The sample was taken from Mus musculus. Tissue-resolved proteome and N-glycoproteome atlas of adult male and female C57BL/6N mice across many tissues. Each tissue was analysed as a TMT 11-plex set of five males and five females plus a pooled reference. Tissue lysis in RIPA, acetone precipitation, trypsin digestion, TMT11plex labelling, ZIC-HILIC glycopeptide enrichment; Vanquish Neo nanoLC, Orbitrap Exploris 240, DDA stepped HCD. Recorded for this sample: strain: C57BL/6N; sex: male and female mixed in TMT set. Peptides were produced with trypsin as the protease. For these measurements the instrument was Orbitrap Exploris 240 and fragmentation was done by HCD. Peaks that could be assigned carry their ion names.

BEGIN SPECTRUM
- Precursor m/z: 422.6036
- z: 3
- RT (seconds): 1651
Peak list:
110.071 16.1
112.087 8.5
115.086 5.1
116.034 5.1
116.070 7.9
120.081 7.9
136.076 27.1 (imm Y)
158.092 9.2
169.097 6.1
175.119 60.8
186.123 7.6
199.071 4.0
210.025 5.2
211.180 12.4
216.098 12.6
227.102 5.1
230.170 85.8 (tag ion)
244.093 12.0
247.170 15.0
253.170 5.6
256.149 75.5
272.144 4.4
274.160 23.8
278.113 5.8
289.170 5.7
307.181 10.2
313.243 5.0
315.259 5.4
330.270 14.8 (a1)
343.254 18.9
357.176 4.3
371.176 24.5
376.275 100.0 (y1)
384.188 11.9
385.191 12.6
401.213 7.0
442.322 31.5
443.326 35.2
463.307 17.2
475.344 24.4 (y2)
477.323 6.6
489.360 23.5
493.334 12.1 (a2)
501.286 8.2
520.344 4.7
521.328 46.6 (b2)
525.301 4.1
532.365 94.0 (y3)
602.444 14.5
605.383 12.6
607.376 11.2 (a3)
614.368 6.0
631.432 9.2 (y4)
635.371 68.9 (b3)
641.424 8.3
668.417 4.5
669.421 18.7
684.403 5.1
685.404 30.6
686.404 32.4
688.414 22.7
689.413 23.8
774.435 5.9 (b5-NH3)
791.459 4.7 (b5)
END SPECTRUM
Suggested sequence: K(tmt)YNVGVK(tmt)
Estimated confidence: medium
Neutral mass: 1264.789 Da